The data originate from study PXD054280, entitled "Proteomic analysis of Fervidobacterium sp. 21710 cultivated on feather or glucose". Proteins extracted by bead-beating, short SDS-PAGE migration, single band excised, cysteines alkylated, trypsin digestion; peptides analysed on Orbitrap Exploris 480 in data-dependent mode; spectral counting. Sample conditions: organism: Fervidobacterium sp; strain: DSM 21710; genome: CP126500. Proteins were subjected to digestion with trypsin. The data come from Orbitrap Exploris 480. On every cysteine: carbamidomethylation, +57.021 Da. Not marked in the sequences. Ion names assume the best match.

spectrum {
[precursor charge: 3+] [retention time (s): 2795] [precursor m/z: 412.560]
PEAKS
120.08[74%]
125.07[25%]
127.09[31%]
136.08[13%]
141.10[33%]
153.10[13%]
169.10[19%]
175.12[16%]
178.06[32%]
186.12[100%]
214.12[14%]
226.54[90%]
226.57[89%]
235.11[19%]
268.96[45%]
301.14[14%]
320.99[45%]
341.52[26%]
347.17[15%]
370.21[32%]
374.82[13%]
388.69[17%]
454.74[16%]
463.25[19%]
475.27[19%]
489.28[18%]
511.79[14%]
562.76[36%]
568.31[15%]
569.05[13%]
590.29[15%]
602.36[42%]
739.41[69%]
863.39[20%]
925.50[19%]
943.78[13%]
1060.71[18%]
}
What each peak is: 175.12 is y1 +R | 489.28 is y4 +NSI | 602.36 is y5 +I | 739.41 is y6 +H | 370.21 is y6++ | 925.50 is y7 +W | 463.25 is y7++ | 511.79 is y8++ +P | 341.52 is y8+++ | 214.12 is b2 +NV | 454.74 is y7-NH3++ | 186.12 is a2
Proposed peptide: NVPWHINSIR
ID confidence: 0.99
Intensity explained: 34%; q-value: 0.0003; Neutral mass: 1234.658 Da; Residues whose order the peaks leave open: N1-V2, N7-I9